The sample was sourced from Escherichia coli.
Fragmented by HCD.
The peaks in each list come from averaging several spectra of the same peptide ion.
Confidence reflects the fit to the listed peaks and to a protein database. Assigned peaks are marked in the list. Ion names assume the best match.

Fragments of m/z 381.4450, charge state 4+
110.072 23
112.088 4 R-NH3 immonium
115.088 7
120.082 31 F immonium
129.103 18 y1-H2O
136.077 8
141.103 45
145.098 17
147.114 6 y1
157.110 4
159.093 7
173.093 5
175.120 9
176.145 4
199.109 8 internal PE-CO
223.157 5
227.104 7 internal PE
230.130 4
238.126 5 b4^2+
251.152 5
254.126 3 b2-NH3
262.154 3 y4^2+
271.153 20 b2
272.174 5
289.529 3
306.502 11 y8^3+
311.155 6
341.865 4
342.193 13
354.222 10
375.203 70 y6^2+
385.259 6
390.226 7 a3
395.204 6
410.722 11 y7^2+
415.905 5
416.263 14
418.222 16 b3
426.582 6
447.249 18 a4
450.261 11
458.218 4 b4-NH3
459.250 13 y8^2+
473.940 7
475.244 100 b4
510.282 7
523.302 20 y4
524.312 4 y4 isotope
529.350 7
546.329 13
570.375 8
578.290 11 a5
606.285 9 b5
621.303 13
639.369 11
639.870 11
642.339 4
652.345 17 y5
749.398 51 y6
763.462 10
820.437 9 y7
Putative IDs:
1) RNFGMPAPEGYRK, probability 99%
Modified residues: none; Molecular formula: C67H103N21O18S; Calculated monoisotopic mass: 1521.7511 Da; Intensity explained: 60%; Bonds covered: 9 of 12; Protein match: Acetyl-coenzyme A carboxylase carboxyl transferase subunit alpha (accA, P0ABD5); Location: 130-142; Organism: Escherichia coli; Residues the ladder does not order: R1-N2, G10-R12